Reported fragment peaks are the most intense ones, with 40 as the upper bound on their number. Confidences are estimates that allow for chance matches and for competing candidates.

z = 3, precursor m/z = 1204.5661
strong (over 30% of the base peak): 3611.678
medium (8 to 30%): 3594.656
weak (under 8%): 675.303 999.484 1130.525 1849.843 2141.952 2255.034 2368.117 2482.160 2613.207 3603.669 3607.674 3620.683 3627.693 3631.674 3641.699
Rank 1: [+27.9949]-ADAQQNKFNKDQQSAFYEILNMPNLNEEQR (10%) / ADAQQNK[+27.9949]FNKDQQSAFYEILNMPNLNEEQR (5%) / ADAQQNKFNK[+27.9949]DQQSAFYEILNMPNLNEEQR (5%) / ADAQQNKFNKDQQS[+27.9949]AFYEILNMPNLNEEQR (5%)
Neutral mass: 3610.676 Da
Ions assigned under the best match: y5 675.303; y8 999.484; y9 1130.525; b16 1849.843; b18 2141.952; b19 2255.034; b20 2368.117; b21 2482.160; b22 2613.207; prec 3611.678

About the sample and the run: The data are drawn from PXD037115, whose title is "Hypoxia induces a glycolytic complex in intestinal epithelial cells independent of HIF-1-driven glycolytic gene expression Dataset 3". Sample species: Homo sapiens. Digestion was done with trypsin. Instrument used: Q Exactive. Peaks come from MaxQuant's processed lists, in which most multiply charged fragments are given as 1+.